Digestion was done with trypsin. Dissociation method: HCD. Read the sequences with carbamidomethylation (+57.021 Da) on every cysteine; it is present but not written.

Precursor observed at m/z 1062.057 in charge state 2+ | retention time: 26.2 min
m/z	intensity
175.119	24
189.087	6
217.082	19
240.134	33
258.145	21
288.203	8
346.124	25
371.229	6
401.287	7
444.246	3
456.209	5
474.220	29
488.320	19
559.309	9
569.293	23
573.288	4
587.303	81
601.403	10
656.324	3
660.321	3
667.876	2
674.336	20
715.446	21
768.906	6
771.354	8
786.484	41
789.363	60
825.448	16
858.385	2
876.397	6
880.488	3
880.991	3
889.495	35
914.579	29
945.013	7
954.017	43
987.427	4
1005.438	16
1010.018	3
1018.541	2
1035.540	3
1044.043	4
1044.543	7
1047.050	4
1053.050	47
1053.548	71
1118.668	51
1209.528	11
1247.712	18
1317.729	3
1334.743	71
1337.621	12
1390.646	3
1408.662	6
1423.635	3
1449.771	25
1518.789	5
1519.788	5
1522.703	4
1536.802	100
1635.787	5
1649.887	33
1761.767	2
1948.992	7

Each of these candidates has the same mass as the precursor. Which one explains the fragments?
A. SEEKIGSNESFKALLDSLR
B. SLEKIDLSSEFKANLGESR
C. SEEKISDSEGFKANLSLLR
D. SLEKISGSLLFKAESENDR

Selected: C, SEEKISDSEGFKANLSLLR.

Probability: 0.99
Interpreted peaks: 175.12 y1; 288.20 y2; 401.29 y3; 488.32 y4; 601.40 y5; 715.45 y6; 786.48 y7; 914.58 y8; 1118.67 y10; 1247.71 y11; 1334.74 y12; 667.88 y12++; 1449.77 y13; 1536.80 y14; 768.91 y14++; 1649.89 y15; 825.45 y15++; 889.50 y16++; 954.02 y17++; 1018.54 y18++; 217.08 b2; 346.12 b3; 474.22 b4; 587.30 b5; 674.34 b6; 789.36 b7; 876.40 b8; 1005.44 b9; 1209.53 b11; 1337.62 b12; 1408.66 b13; 1522.70 b14; 1635.79 b15; 1948.99 b18; 1317.73 y12-NH3; 1518.79 y14-H2O; 1519.79 y14-NH3; 880.49 y16-H2O++; 945.01 y17-H2O++; 1010.02 y18-NH3++; 456.21 b4-H2O; 569.29 b5-H2O; 656.32 b6-H2O; 771.35 b7-H2O; 858.39 b8-H2O; 987.43 b9-H2O; 1390.65 b13-H2O; 189.09 a2; 559.31 a5; 1053.05 prec-H2O++; 1053.55 prec-NH3++; 240.13 int EK-H2O; 258.15 int EK; 371.23 int EKI; 444.25 int KISD; 880.99 y16-H2O++ isotope